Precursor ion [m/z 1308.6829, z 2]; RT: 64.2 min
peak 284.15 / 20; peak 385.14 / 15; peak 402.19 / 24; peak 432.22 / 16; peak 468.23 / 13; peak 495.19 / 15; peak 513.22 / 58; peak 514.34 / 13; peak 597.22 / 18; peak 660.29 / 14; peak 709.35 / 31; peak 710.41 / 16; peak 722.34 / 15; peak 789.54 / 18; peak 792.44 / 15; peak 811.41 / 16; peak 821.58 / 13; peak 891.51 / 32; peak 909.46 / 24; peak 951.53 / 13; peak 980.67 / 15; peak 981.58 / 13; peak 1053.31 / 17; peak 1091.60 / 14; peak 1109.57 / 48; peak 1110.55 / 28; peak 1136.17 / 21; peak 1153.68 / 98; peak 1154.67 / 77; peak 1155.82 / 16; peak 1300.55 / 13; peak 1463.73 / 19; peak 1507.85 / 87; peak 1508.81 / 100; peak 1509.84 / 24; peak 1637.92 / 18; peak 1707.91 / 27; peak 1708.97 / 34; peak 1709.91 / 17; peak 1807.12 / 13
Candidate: PGETQPVTVAEPQEPPAVELDVSVK
Estimated probability: 0.90
Modified residues: none
Precursor mass error: +7.0 ppm
Matched intensity: 77%
Backbone bonds with an ion: 12 of 24
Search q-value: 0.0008
Protein: Titin (TTN, Q8WZ42)
Organism: Homo sapiens
Neutral mass: 2615.351 Da
Peptide ends: one end was not made by the enzyme
Order not fixed by the main ion series: P1-E3, P6-V7, P12-E14, P15-V18, L20-D21, V22-K25
Matched peaks:
  432.22 y4
  660.29 y6
  789.54 y7
  1153.68 y11
  1507.85 y14
  1707.91 y16
  1807.12 y17
  284.15 b3
  385.14 b4
  513.22 b5
  709.35 b7
  909.46 b9
  980.67 b10
  1109.57 b11
  1463.73 b14
  495.19 b5-H2O
  792.44 b8-H2O
  891.51 b9-H2O
  1091.60 b11-H2O
  514.34 b5 M+1
  710.41 b7 M+1
  1110.55 b11 M+1
  1154.67 y11 M+1
  1508.81 y14 M+1
  1708.97 y16 M+1

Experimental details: The sample material stems from Homo sapiens. Experimental condition: material: skeletal muscle biopsy; clinical group: healthy (no neuromuscular disorder); extract: whole tissue protein lysate, tryptic digest. Digestion: trypsin. Peptides were fragmented with HCD and the spectra were recorded on Orbitrap Fusion Lumos. Expect fragment mass errors of up to 0.5 m/z.